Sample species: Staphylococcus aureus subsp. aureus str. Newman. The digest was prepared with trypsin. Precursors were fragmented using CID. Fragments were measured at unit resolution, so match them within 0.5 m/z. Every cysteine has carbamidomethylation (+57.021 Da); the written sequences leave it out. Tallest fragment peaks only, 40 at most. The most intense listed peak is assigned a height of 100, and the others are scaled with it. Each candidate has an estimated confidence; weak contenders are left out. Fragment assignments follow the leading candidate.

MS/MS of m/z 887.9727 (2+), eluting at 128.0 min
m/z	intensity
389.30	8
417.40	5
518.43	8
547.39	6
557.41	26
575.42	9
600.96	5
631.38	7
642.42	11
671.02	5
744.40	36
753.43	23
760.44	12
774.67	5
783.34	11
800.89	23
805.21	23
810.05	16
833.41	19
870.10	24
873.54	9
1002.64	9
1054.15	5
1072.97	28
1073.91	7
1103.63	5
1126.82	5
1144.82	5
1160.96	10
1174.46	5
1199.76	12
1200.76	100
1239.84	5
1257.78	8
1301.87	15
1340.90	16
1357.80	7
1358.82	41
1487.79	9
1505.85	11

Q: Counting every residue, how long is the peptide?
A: 16 residues long.

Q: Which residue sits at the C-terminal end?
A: That is lysine (K).

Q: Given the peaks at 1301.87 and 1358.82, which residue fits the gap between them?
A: Gap 56.95: glycine (G), residue mass 57.02.

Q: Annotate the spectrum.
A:
- 389.30: y3
- 518.43: y4
- 631.38: y5
- 760.44: y6
- 873.54: y7
- 1002.64: y8
- 1103.63: y9
- 1200.76: y10
- 600.96: y10(2+)
- 1301.87: y11
- 1358.82: y12
- 1505.85: y13
- 753.43: y13(2+)
- 810.05: y14(2+)
- 417.40: b4
- 575.42: b6
- 1144.82: b11
- 1257.78: b12
- 642.42: y11-H2O(2+)
- 671.02: y12-H2O(2+)
- 1487.79: y13-H2O
- 744.40: y13-H2O(2+)
- 557.41: b6-H2O
- 1126.82: b11-H2O
- 1239.84: b12-H2O
- 547.39: a6

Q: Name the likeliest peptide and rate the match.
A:
  GVLFGTPTELEIEFSK(+8) (prob. 99%)

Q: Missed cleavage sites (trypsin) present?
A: No, none.

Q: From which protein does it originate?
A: Glutamate-1-semialdehyde 2,1-aminomutase 2 (hemL2, A6QI46), residues 85 to 100.

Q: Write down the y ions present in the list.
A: y3, y4, y5, y6, y7, y8, y9, y10, y11, y12, y13 and y14.

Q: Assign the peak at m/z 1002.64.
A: m/z 1002.64 is labelled y8, which refers to the last 8 residues (ELEIEFSK), charge 1+.